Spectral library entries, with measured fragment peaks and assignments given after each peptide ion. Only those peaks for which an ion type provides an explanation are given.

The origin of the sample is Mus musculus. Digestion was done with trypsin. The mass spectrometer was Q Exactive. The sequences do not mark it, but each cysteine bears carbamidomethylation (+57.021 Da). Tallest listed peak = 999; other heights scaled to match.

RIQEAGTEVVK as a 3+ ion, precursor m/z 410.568
peak 86.097 / 414 = immonium L/I
peak 101.071 / 247 = immonium Q
peak 102.055 / 687 = immonium E
peak 112.087 / 87 = immonium R-NH3
peak 129.066 / 77 = int AG
peak 129.102 / 301 = y1-H2O
peak 130.086 / 235 = y1-NH3
peak 131.082 / 67 = int GT-CO
peak 141.066 / 118 = int GT-H2O
peak 147.113 / 434 = y1
peak 159.077 / 94 = int GT
peak 199.629 / 97 = b3 2+
peak 201.123 / 86 = int EV-CO
peak 213.087 / 82 = int TE-H2O
peak 229.118 / 88 = int EV
peak 231.098 / 110 = int TE
peak 242.198 / 232 = a2
peak 246.181 / 331 = y2
peak 264.151 / 62 = b4 2+
peak 270.109 / 251 = int GTE-H2O
peak 270.192 / 623 = b2
peak 288.119 / 218 = int GTE
peak 307.679 / 91 = y6-H2O 2+
peak 330.167 / 56 = int TEV
peak 345.250 / 149 = y3
peak 370.256 / 105 = a3
peak 381.224 / 104 = b3-NH3
peak 387.186 / 171 = int GTEV
peak 398.251 / 775 = b3
peak 474.293 / 140 = y4
peak 499.299 / 420 = a4
peak 510.268 / 128 = b4-NH3
peak 527.294 / 999 = b4
peak 575.339 / 85 = y5
peak 598.331 / 64 = b5
peak 614.350 / 169 = y6-H2O
peak 632.361 / 481 = y6
peak 685.385 / 61 = y7-H2O
peak 703.398 / 116 = y7
Confidence: 0.99